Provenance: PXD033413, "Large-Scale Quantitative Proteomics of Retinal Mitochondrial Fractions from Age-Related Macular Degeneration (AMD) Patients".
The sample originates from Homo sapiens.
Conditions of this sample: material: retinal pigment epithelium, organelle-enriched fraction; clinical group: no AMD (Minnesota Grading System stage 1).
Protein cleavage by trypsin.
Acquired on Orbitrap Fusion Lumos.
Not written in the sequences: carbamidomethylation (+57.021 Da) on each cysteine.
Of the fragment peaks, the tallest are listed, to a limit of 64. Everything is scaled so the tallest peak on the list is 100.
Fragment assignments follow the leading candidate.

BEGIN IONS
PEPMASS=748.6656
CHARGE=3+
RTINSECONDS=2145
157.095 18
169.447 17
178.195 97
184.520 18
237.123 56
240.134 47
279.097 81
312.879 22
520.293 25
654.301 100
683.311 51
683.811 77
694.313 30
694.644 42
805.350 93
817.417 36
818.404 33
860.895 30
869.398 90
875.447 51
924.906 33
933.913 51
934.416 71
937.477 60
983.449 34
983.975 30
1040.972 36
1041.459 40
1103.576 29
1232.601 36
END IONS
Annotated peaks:
mz,ion
654.301,y_5
683.311,y_11++
805.350,y_13++
869.398,y_14++
933.913,y_15++
983.449,y_16++
1040.972,y_17++
694.313,y_17+++
279.097,b_2
860.895,y_14-NH3++
924.906,y_15-H2O++
683.811,y_11++ iso1
694.644,y_17+++ iso1
934.416,y_15++ iso1
Leading candidate: YDVEKDEPVRDEN(deam)GYCVR - 40%
Neutral mass: 2242.975 Da